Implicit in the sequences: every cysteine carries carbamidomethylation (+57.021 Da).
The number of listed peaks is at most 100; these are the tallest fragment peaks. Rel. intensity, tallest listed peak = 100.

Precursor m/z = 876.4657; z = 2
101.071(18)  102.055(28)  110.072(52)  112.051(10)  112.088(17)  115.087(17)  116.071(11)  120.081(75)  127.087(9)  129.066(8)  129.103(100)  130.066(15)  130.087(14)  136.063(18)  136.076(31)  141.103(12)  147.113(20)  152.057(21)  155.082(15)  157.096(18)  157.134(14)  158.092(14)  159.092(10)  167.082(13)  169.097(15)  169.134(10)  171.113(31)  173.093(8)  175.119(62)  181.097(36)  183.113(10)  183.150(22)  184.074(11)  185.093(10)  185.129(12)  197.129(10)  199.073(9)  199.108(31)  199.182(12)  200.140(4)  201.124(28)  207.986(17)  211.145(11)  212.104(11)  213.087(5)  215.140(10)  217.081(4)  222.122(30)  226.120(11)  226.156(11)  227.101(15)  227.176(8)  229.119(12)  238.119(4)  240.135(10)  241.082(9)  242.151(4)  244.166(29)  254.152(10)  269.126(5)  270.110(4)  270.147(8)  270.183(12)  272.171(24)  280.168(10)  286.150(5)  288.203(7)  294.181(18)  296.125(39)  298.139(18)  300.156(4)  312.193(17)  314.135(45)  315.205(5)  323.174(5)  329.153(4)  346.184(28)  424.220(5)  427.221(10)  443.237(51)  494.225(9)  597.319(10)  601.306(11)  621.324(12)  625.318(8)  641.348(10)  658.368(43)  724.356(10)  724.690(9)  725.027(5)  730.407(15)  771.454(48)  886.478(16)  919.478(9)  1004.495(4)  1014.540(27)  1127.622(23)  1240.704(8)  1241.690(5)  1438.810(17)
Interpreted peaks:
101.071 → Q immonium
112.088 → R-NH3 immonium
158.092 → y1-NH3
159.092 → W immonium
171.113 → a2
175.119 → y1
181.097 → b2-H2O
199.108 → b2
288.203 → y2
294.181 → internal-PTL-H2O
296.125 → b3-H2O
312.193 → internal-PTL
314.135 → b3
427.221 → internal-DPTL
494.225 → b5-H2O
625.318 → b6
658.368 → y5
771.454 → y6
886.478 → y7
1014.540 → y8
1127.622 → y9
1240.704 → y10
1438.810 → y12
Match: PTDPTLLQDIPSWLR - firm
Molecular formula: C80H126N20O24
Precursor error: -4.9 ppm
Cleavages seen: 10 of 14
From protein: RNA-binding protein VTS1 (vts1, Q7RZQ3)
Position in protein: 549-563
Observed mass: 1750.917 Da
Peptide ends: one end was not made by the enzyme
Stretches of unproven order: P1-T2, P4-T5, P11-W13

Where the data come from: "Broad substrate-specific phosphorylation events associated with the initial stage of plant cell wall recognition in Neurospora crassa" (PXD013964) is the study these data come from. The origin of the sample is Neurospora crassa. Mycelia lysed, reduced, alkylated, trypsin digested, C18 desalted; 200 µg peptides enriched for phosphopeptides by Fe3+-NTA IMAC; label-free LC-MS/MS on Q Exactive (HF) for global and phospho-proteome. The digesting enzyme was trypsin.